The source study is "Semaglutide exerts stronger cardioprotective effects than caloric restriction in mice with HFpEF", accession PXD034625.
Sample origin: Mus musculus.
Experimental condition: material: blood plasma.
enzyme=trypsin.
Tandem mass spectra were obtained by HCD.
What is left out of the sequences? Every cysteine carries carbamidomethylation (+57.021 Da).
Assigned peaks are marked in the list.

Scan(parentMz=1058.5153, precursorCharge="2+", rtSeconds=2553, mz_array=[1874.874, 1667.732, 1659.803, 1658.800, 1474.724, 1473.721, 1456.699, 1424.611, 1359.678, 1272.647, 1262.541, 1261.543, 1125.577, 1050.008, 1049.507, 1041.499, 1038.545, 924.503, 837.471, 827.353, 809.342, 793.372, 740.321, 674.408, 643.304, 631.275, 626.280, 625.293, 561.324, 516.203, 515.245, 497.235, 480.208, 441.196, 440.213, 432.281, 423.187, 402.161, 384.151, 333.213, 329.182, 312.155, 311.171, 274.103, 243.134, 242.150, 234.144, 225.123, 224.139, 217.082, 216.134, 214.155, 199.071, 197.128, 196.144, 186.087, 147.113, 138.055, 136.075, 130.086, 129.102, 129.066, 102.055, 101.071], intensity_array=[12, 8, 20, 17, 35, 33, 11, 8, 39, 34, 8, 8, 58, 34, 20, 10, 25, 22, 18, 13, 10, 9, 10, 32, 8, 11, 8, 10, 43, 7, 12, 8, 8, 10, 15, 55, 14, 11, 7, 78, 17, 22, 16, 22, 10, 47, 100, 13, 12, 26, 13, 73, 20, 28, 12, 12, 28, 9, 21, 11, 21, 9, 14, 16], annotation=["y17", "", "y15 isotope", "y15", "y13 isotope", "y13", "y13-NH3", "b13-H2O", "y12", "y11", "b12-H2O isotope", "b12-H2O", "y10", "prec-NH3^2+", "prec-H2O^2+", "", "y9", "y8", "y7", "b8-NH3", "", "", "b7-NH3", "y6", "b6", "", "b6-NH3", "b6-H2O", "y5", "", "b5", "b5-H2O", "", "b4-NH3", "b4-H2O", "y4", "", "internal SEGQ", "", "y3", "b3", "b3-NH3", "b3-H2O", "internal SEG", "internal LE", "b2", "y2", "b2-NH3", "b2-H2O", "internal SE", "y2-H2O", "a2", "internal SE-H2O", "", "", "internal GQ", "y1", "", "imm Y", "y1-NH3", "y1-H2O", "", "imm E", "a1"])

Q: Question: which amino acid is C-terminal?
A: It is lysine (K).

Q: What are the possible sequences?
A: QLSEGQNSFSNSYLEVVSK (99%)

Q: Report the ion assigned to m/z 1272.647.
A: The peak at m/z 1272.647 comes from y11, that is, the last 11 residues (FSNSYLEVVSK), charge 1+.

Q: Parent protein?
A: Expressed sequence AI182371 (AI182371, A2AS37), residues 99 to 117.

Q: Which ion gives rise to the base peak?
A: At m/z 234.144: y2, corresponding to the last 2 residues (SK), charge 1+.